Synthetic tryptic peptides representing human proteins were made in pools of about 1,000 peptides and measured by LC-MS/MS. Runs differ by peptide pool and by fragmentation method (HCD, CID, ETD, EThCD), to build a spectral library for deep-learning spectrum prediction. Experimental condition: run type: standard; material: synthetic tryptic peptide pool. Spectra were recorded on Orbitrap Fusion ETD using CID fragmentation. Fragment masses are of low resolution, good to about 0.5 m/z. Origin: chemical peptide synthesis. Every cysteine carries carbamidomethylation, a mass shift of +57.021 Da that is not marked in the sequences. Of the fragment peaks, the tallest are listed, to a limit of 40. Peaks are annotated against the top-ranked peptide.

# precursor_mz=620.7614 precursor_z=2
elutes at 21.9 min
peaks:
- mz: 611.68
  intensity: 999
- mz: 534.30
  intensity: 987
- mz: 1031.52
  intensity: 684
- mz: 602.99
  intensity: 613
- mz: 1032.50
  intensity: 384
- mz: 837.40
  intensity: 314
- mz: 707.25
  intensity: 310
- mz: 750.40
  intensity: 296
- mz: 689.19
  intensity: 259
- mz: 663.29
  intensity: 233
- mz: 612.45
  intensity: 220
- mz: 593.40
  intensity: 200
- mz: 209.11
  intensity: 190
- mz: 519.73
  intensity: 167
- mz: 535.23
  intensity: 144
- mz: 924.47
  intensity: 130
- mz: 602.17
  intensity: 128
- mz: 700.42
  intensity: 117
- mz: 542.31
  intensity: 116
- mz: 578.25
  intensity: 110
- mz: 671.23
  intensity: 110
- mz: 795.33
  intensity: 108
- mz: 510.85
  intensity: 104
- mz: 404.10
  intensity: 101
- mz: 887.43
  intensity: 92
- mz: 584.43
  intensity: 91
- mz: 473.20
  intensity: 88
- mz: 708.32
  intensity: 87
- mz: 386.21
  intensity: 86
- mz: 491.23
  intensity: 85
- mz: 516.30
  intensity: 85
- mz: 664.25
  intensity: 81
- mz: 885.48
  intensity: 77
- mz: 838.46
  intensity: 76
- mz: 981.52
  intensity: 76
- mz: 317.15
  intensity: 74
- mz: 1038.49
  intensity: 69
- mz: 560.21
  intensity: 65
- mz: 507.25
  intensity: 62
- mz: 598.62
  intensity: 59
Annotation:
| m/z | ion |
|---|---|
| 534.30 | y4 |
| 663.29 | y5 +E |
| 750.40 | y6 +S |
| 837.40 | y7 +S |
| 924.47 | y8 +S |
| 981.52 | y9 +G |
| 1038.49 | y10 +G |
| 519.73 | y10++ |
| 317.15 | b4 |
| 404.10 | b5 +S |
| 491.23 | b6 +S |
| 578.25 | b7 +S |
| 707.25 | b8 +E |
| 516.30 | y4-H2O |
| 510.85 | y10-H2O++ |
| 386.21 | b5-H2O |
| 473.20 | b6-H2O |
| 560.21 | b7-H2O |
| 689.19 | b8-H2O |
| 611.68 | prec-H2O++ |
| 535.23 | y4 M+1 |
| 664.25 | y5 M+1 |
| 708.32 | b8 M+1 |
| 838.46 | y7 M+1 |
Best hit: DSGGSSSEPFDR (99%)
Error: +6.3 ppm
Intensity explained: 61%
Bond coverage: 7 of 11
Observed mass: 1239.508 Da
Order not shown by the fragments: D1-S2, P9-R12